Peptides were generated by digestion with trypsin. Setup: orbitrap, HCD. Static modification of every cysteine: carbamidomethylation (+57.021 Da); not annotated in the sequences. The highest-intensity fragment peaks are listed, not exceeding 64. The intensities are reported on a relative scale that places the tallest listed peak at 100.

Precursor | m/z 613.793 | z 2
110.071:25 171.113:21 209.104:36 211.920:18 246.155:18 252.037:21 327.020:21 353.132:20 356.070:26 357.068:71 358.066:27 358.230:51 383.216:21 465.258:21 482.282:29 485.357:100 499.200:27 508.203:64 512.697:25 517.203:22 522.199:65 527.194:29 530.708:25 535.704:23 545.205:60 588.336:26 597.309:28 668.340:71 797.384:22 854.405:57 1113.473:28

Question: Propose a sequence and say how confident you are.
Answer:
* LGDSGEADVHAR (prob. 99%)

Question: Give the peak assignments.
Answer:
Imm-H 110.07
b2 171.11
y2 246.16
y3 383.22
y4-NH3 465.26
y4 482.28
y5 597.31
y6 668.34
y7 797.38
y8 854.41
y11 1113.47

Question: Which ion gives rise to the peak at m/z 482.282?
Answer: Ion: y4. m/z: 482.282. Corresponds to the last 4 residues (VHAR), charge 1+.

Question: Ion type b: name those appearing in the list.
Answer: b2.

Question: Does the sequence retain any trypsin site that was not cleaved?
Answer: Zero.

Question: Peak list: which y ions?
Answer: y2, y3, y4, y5, y6, y7, y8 and y11.